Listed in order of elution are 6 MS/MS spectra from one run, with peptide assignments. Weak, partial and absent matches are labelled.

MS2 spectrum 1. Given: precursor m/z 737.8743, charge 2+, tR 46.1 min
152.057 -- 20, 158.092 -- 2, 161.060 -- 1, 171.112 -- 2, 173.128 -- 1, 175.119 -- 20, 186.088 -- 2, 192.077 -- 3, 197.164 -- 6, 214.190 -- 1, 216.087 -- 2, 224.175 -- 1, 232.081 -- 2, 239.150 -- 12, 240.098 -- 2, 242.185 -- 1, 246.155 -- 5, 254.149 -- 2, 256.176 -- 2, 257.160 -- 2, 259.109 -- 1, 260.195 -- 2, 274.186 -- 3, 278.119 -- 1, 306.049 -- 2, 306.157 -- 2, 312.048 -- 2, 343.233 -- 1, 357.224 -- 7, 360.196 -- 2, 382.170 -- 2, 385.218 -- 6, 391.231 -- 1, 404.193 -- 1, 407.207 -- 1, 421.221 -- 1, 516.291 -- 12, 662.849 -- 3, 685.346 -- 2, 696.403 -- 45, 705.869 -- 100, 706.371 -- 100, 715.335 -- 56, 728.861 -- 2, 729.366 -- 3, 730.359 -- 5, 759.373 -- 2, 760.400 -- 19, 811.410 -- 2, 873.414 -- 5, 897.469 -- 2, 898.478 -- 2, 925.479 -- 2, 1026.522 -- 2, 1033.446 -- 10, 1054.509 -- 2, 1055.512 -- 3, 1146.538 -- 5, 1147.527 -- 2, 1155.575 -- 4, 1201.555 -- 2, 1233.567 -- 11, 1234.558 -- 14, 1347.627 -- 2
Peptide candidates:
1) KISIC[Carbamidomethyl]NQDGVGGAR	almost certain, 98%
Calculated mass: 1473.7358 Da
Explained intensity: 15%
Backbone bonds with an ion: 9 of 13
Protein match: Sarcosine oxidase, alpha subunit family (SPO2345, Q5LQY7)
Assigned peaks:
158.092 y1-17
175.119 y1
214.190 a2
224.175 b2-18
242.185 b2
246.155 y2
360.196 y4
516.291 y6
728.861 precursor-18^2+
729.366 precursor-17^2+
759.373 y8
873.414 y9
1033.446 y10
1146.538 y11
1233.567 y12

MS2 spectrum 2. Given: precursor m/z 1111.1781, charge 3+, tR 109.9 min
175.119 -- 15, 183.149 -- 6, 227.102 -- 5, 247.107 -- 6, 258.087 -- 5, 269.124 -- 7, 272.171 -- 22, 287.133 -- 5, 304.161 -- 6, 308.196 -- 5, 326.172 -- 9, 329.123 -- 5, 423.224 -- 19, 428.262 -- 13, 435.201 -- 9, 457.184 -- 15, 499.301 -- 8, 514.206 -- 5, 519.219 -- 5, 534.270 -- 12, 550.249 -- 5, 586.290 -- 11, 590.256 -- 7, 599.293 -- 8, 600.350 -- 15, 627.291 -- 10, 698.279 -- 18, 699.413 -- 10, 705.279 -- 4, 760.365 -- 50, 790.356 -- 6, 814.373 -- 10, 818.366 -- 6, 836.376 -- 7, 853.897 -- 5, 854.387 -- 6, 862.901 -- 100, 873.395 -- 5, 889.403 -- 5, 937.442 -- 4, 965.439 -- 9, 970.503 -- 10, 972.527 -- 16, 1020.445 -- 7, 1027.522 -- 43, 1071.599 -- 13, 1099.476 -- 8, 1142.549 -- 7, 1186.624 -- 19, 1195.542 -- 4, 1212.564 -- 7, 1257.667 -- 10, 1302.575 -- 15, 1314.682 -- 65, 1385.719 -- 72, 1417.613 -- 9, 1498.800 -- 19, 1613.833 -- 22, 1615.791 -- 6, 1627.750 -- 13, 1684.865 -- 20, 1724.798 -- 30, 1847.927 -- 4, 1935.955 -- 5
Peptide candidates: not identified
Some peaks fit a peptide that may have been co-isolated: GTQSYADIAGADVC[Carbamidomethyl]IVTAGVPR (2+), giving y1 175.119, y2 272.171, b3 287.133, y4 428.262, y5 499.301, y6 600.350, y7 699.413, b8 836.376, y9 972.527, y10 1071.599, y11 1186.624, y12 1257.667, y13 1314.682, y14 1385.719, y15 1498.800, y16 1613.833, y17 1684.865, y18 1847.927

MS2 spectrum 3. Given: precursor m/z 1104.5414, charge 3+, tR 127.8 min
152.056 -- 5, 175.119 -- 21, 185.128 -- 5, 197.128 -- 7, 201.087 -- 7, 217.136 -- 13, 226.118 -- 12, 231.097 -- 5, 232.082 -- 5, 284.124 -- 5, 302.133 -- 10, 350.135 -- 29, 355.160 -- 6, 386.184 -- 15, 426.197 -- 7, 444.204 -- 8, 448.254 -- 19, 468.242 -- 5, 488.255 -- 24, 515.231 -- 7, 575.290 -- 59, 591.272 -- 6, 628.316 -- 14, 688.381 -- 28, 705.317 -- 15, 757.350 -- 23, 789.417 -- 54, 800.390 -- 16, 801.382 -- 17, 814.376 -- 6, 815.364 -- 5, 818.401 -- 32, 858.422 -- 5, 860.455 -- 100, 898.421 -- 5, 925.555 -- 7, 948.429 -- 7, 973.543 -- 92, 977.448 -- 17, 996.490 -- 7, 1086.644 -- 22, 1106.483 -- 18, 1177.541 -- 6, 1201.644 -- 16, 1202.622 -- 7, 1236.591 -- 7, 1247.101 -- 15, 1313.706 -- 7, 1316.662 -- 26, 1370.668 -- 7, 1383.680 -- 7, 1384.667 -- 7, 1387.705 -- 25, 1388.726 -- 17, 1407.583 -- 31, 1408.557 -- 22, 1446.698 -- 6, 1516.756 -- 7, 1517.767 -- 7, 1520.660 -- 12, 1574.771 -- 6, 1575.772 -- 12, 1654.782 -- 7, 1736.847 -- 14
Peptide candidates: no reliable match
Some peaks fit a peptide that may have been co-isolated: AATEAFNIPC[Carbamidomethyl]KELEGYEADDIIATLSNQAR (3+), giving y1 175.119, y4 488.255, y5 575.290, b7 705.317, y7 789.417, b8 818.401, y8 860.455, y9 973.543, y14 1516.756, y16 1736.847

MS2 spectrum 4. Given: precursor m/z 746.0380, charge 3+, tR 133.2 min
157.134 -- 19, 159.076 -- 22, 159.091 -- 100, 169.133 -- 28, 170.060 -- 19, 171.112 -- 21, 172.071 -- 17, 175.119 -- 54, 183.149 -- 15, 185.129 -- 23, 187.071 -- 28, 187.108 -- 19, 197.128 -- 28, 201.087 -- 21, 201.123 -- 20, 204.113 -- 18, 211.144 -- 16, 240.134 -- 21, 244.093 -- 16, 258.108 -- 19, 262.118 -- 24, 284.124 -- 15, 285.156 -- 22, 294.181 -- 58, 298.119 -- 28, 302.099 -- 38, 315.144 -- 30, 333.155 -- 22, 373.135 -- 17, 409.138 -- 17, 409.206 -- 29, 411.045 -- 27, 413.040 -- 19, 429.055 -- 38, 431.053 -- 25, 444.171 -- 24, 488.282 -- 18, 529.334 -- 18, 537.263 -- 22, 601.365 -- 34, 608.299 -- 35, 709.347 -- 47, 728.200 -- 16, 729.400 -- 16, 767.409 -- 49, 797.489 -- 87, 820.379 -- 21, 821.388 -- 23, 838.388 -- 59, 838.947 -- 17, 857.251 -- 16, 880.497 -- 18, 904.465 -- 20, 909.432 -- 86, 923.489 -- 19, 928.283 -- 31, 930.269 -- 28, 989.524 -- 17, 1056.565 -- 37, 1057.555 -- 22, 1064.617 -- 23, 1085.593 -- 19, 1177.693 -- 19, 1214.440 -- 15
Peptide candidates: no confident match

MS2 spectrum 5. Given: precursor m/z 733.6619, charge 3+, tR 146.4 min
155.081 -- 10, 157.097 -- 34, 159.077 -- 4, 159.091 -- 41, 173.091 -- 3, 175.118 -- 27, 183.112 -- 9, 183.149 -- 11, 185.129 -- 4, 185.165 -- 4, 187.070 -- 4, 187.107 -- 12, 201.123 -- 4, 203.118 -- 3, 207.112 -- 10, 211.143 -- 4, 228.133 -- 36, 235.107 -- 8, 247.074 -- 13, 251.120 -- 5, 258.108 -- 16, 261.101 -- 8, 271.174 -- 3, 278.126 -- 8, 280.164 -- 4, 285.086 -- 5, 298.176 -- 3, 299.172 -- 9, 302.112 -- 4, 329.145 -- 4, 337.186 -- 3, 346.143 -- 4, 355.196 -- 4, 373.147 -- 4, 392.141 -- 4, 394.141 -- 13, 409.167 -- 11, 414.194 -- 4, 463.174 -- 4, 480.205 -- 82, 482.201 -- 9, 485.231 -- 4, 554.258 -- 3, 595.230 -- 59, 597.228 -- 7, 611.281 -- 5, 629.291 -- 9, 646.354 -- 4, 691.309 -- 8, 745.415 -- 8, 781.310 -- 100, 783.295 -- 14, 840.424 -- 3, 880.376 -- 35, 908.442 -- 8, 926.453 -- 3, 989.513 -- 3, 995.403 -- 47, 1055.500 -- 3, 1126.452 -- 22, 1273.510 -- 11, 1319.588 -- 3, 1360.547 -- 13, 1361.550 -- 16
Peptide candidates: none found

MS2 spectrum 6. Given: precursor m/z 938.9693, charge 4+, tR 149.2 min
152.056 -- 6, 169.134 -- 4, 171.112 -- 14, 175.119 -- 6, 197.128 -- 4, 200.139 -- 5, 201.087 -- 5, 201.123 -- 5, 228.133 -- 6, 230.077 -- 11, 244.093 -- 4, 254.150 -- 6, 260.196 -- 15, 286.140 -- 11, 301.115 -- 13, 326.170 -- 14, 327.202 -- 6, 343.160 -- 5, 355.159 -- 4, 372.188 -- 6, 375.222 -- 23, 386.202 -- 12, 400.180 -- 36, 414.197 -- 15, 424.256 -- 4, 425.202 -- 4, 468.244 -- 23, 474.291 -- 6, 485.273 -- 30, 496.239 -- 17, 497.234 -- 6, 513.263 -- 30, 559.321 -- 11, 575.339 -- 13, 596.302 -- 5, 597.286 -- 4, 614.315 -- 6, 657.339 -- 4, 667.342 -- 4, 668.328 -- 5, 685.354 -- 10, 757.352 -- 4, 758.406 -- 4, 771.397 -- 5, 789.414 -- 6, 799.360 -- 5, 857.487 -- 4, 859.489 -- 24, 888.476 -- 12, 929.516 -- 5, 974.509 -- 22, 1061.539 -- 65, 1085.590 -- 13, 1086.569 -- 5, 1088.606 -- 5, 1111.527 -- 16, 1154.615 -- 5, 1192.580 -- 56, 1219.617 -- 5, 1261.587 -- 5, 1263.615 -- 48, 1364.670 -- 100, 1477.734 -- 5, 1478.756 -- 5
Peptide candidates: unknown

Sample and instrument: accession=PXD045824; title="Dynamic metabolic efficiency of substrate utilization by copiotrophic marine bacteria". Organisms in this study: Alteromonas macleodii and Ruegeria pomeroyi DSS-3. Protease: trypsin. Spectra were acquired on Orbitrap Fusion.